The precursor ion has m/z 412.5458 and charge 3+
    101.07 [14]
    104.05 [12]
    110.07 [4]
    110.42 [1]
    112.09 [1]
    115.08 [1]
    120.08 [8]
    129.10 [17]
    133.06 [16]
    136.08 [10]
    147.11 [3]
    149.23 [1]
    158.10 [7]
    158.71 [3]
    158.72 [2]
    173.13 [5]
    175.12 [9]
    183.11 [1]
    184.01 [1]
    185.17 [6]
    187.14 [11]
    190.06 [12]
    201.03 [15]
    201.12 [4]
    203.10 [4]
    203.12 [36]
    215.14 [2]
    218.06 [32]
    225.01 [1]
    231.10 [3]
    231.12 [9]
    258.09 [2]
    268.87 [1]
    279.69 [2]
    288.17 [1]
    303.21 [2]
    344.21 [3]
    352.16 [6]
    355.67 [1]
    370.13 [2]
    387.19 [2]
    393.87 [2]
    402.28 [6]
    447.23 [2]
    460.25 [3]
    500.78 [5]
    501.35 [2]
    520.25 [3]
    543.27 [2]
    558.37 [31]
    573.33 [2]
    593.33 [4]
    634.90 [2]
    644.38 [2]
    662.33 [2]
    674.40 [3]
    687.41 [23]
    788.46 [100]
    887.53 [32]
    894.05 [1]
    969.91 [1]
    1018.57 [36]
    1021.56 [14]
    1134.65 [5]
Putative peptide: GC[+57.0215]MVTEGVVKR [confident]
Modified residues: carbamidomethylation on C2; Error: -0.5 ppm; Intensity explained: 67%; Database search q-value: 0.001; Protein: Translation initiation factor IF-2 (infB, P0A706); Precursor neutral mass: 1234.616 Da
Fragment matches: 104.05 M immonium; 112.09 R-NH3 immonium; 173.13 int(VT-CO); 175.12 y1; 183.11 int(VT-H2O); 190.06 a2; 201.12 int(VT); 203.10 int(TE-CO); 203.12 int(MV-CO); 218.06 b2; 231.10 int(TE); 231.12 int(MV); 279.69 y5++; 303.21 y2; 344.21 y6++; 387.19 int(VTEG); 402.28 y3; 500.78 y9-H2O++; 501.35 y4; 558.37 y5; 687.41 y6; 788.46 y7; 887.53 y8; 1018.57 y9

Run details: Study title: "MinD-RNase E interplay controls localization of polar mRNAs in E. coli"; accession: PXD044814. This one is from Escherichia coli. Recorded for this sample: strain: chi1488 (minicell-producing); material: minicells (cell poles); extract: anti-GFP pull-down of MS2-GFP-bound RNA, on-bead tryptic digest. Proteolysis was carried out with trypsin. Instrument | Q Exactive Plus. Note that fragments of known charge are reported as if singly charged.